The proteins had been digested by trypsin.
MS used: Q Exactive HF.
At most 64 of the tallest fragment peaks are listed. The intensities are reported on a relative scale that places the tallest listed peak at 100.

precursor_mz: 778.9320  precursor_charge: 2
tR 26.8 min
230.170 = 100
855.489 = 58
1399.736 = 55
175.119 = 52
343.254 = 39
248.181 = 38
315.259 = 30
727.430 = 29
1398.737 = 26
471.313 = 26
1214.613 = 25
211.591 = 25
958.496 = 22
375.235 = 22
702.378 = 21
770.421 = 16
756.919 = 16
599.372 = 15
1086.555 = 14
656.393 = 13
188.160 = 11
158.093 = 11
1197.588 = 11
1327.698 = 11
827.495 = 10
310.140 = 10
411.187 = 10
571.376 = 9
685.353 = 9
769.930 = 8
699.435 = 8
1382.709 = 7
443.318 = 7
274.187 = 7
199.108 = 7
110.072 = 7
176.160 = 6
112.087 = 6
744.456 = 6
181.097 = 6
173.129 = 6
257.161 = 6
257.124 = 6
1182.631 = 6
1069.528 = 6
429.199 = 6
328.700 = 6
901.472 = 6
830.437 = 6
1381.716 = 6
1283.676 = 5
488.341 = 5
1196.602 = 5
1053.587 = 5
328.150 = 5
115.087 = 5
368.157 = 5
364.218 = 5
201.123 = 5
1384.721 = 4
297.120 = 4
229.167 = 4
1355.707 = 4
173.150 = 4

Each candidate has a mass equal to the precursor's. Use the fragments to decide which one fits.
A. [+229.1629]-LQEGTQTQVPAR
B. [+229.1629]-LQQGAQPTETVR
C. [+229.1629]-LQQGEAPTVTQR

The answer is B.

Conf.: 0.99
Peak identities: 112.087 imm. R-NH3, 158.093 y1-NH3, 173.129 int(TV-CO), 175.119 y1, 181.097 int(PT-H2O), 199.108 int(PT), 201.123 int(TV), 230.170 whole tag, 257.124 int(QQ), 257.161 y2-NH3, 274.187 y2, 310.140 int(PTE-H2O), 315.259 a1, 328.150 int(PTE), 343.254 b1, 375.235 y3, 429.199 int(PTET), 443.318 a2, 471.313 b2, 571.376 a3, 599.372 b3, 656.393 b4, 685.353 y6-NH3, 699.435 a5, 702.378 y6, 727.430 b5, 769.930 parent-H2O++, 770.421 parent-NH3++, 827.495 a6, 830.437 y7, 855.489 b6, 901.472 y8, 958.496 y9, 1053.587 b8, 1069.528 y10-NH3, 1086.555 y10, 1182.631 b9, 1196.602 y11-H2O, 1197.588 y11-NH3, 1214.613 y11, 1283.676 b10